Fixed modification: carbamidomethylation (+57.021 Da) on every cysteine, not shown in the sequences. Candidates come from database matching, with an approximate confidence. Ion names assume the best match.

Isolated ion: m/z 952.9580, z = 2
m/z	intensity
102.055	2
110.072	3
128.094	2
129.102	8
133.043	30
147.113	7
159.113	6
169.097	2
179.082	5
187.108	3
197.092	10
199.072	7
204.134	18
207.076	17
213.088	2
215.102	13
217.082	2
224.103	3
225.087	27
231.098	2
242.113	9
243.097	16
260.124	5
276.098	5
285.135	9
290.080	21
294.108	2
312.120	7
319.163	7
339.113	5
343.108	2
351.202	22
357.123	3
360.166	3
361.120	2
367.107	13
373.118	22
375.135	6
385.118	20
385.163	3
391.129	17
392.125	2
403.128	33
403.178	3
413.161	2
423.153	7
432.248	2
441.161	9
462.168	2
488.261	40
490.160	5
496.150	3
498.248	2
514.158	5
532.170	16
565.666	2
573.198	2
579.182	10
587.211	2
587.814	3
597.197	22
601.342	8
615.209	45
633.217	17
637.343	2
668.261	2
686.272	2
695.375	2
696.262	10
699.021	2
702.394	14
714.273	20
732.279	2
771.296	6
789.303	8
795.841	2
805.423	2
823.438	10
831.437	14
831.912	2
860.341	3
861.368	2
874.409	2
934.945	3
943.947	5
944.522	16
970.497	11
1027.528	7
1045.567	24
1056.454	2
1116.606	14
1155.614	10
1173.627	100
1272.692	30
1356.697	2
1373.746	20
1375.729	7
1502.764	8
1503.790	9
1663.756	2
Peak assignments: 102.055 (E immonium), 110.072 (H immonium), 129.102 (y1-H2O), 133.043 (C(cam) immonium), 147.113 (y1), 187.108 (y2-NH3), 204.134 (y2), 213.088 (internal ET-H2O), 215.102 (a2), 225.087 (b2-H2O), 231.098 (internal ET), 243.097 (b2), 285.135 (internal HF), 290.080 (internal CE), 343.108 (internal ACE-H2O), 351.202 (y3), 361.120 (internal ACE), 373.118 (internal CET-H2O), 375.135 (a3), 385.118 (b3-H2O), 391.129 (internal CET), 403.128 (b3), 462.168 (internal ACET), 488.261 (y4), 514.158 (b4-H2O), 532.170 (b4), 601.342 (y5), 615.209 (b5-H2O), 633.217 (b5), 702.394 (y6), 714.273 (b6-H2O), 732.279 (b6), 771.296 (b7-H2O), 789.303 (b7), 831.437 (y7), 831.912 (y15 2+), 860.341 (b8), 943.947 (parent-H2O 2+), 944.522 (y8), 1045.567 (y9), 1116.606 (y10), 1155.614 (y11-H2O), 1173.627 (y11), 1272.692 (y12), 1373.746 (y13)
Top candidate: (ac)-EACETVGATLETLHFGK (almost certain)
Formula: C82H129N21O29S
Theoretical neutral mass: 1903.8986 Da
Precursor error: +1.5 ppm
Cleavages seen: 15 of 16

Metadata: The sample was prepared from Homo sapiens. Sample conditions: tag: HA. Enzyme: trypsin. Fragmentation: HCD.